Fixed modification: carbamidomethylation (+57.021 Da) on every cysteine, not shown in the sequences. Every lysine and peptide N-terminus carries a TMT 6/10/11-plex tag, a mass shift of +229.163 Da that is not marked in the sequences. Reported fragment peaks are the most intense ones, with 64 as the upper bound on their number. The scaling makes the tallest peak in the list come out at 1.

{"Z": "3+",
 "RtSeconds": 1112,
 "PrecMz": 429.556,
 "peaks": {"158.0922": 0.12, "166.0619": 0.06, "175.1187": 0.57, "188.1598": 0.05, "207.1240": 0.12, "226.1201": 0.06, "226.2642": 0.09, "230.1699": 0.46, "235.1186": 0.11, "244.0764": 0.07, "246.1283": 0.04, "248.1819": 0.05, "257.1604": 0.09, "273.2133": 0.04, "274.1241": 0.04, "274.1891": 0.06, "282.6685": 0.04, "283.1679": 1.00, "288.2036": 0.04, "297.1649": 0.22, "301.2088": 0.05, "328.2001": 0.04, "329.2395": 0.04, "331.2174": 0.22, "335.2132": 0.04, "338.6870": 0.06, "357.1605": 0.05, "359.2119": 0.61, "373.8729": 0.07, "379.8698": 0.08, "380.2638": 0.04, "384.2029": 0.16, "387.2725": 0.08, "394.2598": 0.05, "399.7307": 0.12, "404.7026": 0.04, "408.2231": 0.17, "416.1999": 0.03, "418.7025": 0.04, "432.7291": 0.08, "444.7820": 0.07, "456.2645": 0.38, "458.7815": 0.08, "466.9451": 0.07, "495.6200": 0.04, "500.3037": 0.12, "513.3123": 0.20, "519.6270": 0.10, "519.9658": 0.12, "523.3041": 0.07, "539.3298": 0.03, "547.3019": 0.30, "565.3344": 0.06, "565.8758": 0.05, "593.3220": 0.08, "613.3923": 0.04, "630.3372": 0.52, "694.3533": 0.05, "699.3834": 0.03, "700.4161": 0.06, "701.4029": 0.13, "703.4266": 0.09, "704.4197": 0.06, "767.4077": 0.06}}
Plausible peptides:
- EPHM(+15.99)CLVR - 99%
Mods: oxidation on M4
Chemical formula: C51[13C]4H92N15[15N]O15S2
Calculated mass: 1285.6474 Da
Bond coverage: 7 of 7
Measured neutral mass: 1285.646 Da
Residues the ladder does not order: none
Fragment assignments: 158.0922 -> y1-NH3; 175.1187 -> y1; 230.1699 -> tag ion; 257.1604 -> y2-NH3; 274.1891 -> y2; 297.1649 -> b3²⁺; 331.2174 -> a1; 359.2119 -> b1; 384.2029 -> y6-CH4SO²⁺; 387.2725 -> y3; 408.2231 -> precursor-CH4SO³⁺; 416.1999 -> y6²⁺; 456.2645 -> b2; 547.3019 -> y4; 565.3344 -> a3; 593.3220 -> b3; 630.3372 -> y5-CH4SO

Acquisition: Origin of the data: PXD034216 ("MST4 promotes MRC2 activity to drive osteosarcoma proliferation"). The sample originates from Homo sapiens. Experimental condition: strain: SaOS-2; material: osteosarcoma cells; tmt mix: MST4 overexpression and empty vector control, three replicates each. Digestion: trypsin. The instrument was Orbitrap Fusion, and the fragmentation method was HCD.